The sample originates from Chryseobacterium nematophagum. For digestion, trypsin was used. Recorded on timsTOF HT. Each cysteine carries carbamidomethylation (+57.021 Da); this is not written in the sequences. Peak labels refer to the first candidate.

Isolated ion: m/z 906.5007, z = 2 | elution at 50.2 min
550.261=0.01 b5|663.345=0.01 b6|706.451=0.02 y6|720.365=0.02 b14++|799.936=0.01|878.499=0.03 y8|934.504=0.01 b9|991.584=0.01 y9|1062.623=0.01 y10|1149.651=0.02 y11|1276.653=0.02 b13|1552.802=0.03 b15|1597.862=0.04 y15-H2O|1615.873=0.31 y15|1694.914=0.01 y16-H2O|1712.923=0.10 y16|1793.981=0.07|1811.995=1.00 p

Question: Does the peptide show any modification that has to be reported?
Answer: Nope.

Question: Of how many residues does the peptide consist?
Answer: It contains 17 residues.

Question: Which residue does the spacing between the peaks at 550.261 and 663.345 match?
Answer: A gap of 113.084 fits leucine or isoleucine (L/I), residue mass 113.084.

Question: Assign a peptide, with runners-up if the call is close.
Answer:
- VPHTDLSALGDGIYLLK	0.99

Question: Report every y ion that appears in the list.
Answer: y6, y8, y9, y10, y11, y15 and y16.

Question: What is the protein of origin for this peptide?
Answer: T9SS C-terminal target domain-containing protein (D1631_10175, A0A3M7THZ1), residues 457 to 473; the same sequence is also encoded elsewhere (other genes: 1).

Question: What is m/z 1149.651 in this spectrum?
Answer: That's y11 at m/z 1149.651, in other words the last 11 residues (SALGDGIYLLK), charge 1+.

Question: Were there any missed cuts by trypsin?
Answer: Count: 0.